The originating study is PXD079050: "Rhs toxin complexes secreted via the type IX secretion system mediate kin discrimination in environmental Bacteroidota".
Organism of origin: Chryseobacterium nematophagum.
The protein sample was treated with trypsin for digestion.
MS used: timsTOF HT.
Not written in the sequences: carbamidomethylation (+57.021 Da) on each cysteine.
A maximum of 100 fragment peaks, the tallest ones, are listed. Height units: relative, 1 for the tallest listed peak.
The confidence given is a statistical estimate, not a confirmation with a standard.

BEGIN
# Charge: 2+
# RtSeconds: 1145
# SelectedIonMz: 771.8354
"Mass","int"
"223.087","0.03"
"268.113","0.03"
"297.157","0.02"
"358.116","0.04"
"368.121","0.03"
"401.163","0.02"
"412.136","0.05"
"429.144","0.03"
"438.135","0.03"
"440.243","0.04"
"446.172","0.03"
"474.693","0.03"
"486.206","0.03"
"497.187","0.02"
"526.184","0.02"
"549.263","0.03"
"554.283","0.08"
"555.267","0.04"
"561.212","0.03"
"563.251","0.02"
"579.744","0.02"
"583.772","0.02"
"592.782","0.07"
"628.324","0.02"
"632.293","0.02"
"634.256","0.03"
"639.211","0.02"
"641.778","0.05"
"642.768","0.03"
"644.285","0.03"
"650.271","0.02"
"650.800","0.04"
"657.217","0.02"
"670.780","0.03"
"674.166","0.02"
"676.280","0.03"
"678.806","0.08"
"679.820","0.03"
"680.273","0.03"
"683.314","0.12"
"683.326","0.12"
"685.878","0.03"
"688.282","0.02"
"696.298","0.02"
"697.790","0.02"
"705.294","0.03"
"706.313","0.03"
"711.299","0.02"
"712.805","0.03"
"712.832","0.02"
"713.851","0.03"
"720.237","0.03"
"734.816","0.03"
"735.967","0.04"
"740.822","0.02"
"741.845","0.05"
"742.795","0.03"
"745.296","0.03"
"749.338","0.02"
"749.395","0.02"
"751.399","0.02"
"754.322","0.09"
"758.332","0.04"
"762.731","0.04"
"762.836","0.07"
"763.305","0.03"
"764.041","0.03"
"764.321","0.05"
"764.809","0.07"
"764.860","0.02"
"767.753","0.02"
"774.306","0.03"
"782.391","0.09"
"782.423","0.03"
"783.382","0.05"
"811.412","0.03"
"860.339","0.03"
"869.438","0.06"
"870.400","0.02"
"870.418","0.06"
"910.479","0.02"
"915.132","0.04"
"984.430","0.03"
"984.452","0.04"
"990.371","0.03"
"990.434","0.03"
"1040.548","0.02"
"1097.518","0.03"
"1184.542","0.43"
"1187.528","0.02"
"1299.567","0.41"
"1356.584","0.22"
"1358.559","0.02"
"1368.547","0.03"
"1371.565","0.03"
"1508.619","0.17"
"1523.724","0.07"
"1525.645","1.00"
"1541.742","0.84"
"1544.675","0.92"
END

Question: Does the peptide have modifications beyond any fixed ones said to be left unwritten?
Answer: Yes, this peptide carries deamidation on N3.

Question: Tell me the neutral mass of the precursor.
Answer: It comes to 1541.656 Da, via (m/z − 1.00728) × 2.

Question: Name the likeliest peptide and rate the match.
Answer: {"WGN(deam)SNNSVENHQR": "99%"}

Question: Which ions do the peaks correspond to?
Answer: 440.243 (y3), 554.283 (y4), 683.326 (y5), 782.391 (y6), 869.438 (y7), 1097.518 (y9), 549.263 (y9++), 1184.542 (y10), 592.782 (y10++), 1299.567 (y11), 1356.584 (y12), 678.806 (y12++), 446.172 (b4), 860.339 (b8), 1368.547 (b12), 583.772 (y10-H2O++), 641.778 (y11-NH3++), 429.144 (b4-NH3), 657.217 (b6-NH3), 676.280 (b12-NH3++), 762.836 (parent-H2O++)